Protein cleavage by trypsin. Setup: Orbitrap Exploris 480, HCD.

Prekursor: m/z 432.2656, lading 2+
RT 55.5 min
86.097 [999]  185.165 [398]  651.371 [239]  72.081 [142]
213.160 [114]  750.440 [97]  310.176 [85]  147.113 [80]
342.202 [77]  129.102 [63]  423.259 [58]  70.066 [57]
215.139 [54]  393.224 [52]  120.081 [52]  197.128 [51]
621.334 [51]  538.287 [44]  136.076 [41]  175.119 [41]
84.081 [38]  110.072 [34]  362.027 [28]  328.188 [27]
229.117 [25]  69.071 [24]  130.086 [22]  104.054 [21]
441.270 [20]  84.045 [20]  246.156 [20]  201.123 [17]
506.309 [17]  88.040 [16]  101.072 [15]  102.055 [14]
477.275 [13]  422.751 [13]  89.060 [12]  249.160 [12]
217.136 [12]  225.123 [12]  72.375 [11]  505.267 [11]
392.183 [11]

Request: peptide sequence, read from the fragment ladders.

A neutral mass of 862.517 Da follows from the precursor at m/z 432.2656 with charge 2+.

Reading the y ions from the C-terminus, with water plus a proton (19.018) as the start:
y1 147.113: +128.095 = K
y2 310.176: +163.063 = Y
y3 423.259: +113.083 = L/I
y4 538.287: +115.028 = D
y5 651.371: +113.084 = L/I
y6 750.440: +99.069 = V
Final y -> MH+: 113.08 = L/I

b series from the N-terminal end, starting value H+ (1.007):
b2 213.160: +212.153 = a gap that may be L/I + V (this step gives no order)
b4 441.270: +228.110 = a gap that may be D + L/I, or E + V, or M + P (this step gives no order)
Last b -> MH+ - H2O (whole peptide): 404.24 = a gap of unknown composition

The matched peptide is IVLDLYK, calculated mass 862.516 Da. The mass differences alone cannot distinguish L from I.

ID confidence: 0.99
Interpreted peaks: imm L/I (86.097), a2 (185.165), y5 (651.371), imm V (72.081), b2 (213.160), y6 (750.440), y2 (310.176), y1 (147.113), int(LDL) (342.202), y1-H2O (129.102), y3 (423.259), y4 (538.287), imm Y (136.076), imm K-NH3 (84.081), int(VLD) (328.188), int(LD) (229.117), y1-NH3 (130.086), b4 (441.270), int(LD-CO) (201.123), imm D (88.040), int(LDLY) (505.267), int(DLY) (392.183)